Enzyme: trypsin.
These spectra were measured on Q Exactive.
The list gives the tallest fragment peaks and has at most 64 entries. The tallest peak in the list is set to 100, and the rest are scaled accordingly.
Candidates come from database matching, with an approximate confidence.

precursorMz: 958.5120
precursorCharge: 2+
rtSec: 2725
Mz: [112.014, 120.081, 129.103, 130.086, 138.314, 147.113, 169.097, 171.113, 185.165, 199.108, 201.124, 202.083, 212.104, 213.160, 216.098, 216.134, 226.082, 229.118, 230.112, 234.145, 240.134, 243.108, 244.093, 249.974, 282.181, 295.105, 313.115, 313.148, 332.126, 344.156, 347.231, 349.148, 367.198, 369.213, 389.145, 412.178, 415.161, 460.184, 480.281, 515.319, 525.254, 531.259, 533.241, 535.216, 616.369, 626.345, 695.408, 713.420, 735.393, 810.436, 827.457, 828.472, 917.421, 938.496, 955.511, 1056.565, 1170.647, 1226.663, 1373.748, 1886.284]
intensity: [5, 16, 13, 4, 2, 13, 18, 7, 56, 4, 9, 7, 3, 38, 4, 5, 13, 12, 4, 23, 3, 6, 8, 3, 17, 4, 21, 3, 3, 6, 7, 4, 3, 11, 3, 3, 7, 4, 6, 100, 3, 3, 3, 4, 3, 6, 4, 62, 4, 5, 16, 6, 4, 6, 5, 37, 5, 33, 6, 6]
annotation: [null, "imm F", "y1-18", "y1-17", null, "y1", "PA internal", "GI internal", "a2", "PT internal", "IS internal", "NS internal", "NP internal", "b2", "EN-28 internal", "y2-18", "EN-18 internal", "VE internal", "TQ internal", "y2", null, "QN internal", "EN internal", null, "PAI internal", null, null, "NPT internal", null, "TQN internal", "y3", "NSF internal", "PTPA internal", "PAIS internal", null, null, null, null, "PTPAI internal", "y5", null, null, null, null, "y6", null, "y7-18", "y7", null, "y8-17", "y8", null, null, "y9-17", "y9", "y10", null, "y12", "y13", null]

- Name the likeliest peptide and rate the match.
  IVENSFGITQNPTPAISK
Reliability: near certain, 99%